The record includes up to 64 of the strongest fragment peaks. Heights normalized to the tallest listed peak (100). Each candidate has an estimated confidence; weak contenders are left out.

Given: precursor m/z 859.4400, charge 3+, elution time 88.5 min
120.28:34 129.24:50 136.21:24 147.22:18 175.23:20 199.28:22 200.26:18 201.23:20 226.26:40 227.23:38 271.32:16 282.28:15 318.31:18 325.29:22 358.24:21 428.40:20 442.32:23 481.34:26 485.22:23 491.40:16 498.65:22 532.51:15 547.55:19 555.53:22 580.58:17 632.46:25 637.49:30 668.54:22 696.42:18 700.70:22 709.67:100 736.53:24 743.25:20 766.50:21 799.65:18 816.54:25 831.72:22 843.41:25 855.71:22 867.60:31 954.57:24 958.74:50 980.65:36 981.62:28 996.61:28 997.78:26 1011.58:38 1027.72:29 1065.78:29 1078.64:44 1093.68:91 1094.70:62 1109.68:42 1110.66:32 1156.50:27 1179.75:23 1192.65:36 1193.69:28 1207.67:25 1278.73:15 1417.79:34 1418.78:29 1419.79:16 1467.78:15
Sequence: THLRDM(+15.99)IILPEMVGSMVGVYNGK (confidence 98%)
Molecular formula: C112H186N30O33S3; Monoisotopic mass: 2575.2961 Da; Share of listed intensity explained: 28%; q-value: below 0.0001; From protein: Small ribosomal subunit protein uS19 (RPS15, P62841); Measured neutral mass: 2575.298 Da; Order taken from the database: T1-H2, L3-I7, P10-E11, M12-V13, G18-V19, N21-G22
Fragment ions:
147.22  y_1
318.31  y_3
481.34  y_4
637.49  y_6
736.53  y_7
867.60  y_8
954.57  y_9
1011.58  y_10
1467.78  y_14
120.28  b_2^2+
442.32  b_7^2+
996.61  b_8
1109.68  b_9
555.53  b_9^2+
668.54  b_11^2+
855.71  b_15^2+
129.24  y_1-18
491.40  b_4-17
136.21  immonium Y

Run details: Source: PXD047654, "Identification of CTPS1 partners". Sample organism: Homo sapiens. Recorded for this sample: strain: HEK293T; material: cells; extract: GFP-Trap immunoprecipitate, on-bead tryptic digest. Digested with trypsin. Fragmentation: HCD; instrument: Orbitrap Fusion. MS2 resolution: low (0.5 m/z tolerance).